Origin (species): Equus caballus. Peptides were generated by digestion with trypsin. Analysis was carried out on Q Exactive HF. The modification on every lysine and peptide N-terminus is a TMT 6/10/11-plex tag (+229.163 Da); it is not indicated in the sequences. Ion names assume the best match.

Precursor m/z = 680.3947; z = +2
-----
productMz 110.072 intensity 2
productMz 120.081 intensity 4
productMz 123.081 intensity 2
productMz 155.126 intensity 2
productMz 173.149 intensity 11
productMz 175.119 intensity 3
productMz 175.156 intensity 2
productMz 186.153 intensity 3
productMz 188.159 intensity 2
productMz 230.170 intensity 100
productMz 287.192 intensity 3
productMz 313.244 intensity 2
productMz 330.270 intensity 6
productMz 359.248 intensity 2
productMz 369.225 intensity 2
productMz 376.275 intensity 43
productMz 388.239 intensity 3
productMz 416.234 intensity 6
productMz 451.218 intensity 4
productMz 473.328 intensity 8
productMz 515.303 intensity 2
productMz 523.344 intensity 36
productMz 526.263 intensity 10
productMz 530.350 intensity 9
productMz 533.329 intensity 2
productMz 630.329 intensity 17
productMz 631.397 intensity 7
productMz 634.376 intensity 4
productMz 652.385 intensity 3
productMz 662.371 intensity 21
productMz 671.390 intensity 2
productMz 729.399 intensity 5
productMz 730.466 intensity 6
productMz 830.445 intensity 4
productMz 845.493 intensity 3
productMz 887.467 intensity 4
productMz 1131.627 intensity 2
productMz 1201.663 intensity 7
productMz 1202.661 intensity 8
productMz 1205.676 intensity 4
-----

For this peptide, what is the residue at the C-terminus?
K (lysine).

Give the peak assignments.
376.28  y1+ +K
473.33  y2+ +P
530.35  y3+ +G
631.40  y4+ +T
730.47  y5+ +V
845.49  y6+ +D
287.19  b1+ +G
416.23  b2+ +E
515.30  b3+ +V
630.33  b4+ +D
729.40  b5+ +V
830.45  b6+ +T
887.47  b7+ +G
359.25  y1-NH3+
388.24  a2+
671.39  prec-H2O++
230.17  whole tag

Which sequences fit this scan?
GEVDVTGPK
Probability: 99%